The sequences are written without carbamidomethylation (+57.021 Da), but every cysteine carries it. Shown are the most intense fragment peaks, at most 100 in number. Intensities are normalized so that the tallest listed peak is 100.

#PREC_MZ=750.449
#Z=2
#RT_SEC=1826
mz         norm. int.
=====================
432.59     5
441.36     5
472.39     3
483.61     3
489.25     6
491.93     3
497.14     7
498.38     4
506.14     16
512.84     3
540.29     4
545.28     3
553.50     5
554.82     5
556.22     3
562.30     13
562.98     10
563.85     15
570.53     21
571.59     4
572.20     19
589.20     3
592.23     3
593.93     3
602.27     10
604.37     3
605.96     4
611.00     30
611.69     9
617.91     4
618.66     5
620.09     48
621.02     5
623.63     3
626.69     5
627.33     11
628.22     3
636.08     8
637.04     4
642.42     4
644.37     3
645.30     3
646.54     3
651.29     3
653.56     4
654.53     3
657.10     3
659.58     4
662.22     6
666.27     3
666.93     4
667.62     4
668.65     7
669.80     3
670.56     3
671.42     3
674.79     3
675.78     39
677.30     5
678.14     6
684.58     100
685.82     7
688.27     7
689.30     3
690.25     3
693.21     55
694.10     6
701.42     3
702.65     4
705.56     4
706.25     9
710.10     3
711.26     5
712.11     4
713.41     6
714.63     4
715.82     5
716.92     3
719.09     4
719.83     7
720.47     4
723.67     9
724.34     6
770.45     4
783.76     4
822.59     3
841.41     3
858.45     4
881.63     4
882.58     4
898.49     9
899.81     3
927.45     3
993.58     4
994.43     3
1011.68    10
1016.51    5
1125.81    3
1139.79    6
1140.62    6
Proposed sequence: DIEKRKKLKVEN (confidence 99%)
Mods: none | Bond coverage: 9 of 11 | From protein: Pescadillo homolog (ppp1, O60164) | Measured neutral mass: 1498.883 Da | Stretches of unproven order: I2-E3, K4-R5
Interpreted peaks: 489.25 [y4] | 602.27 [y5 +L] | 858.45 [y7 +KK] | 572.20 [y9++ +KR] | 693.21 [y11++ +IE] | 642.42 [b5] | 770.45 [b6 +K] | 898.49 [b7 +K] | 1011.68 [b8 +L] | 1139.79 [b9 +K] | 570.53 [b9++] | 620.09 [b10++ +V] | 684.58 [b11++ +E] | 562.98 [y9-H2O++] | 627.33 [y10-H2O++] | 993.58 [b8-H2O]

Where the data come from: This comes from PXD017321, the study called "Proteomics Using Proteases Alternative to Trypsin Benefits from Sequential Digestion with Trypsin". Source organism: Schizosaccharomyces pombe OY26. Conditions of this sample: strain: oy26; material: whole cell lysate; extract: in-gel digest with AspN. The proteins underwent Asp-N digestion. Mass spectrometer: LTQ Orbitrap Elite. Fragmentation method: CID. The fragment scans are low resolution (about ±0.5 m/z).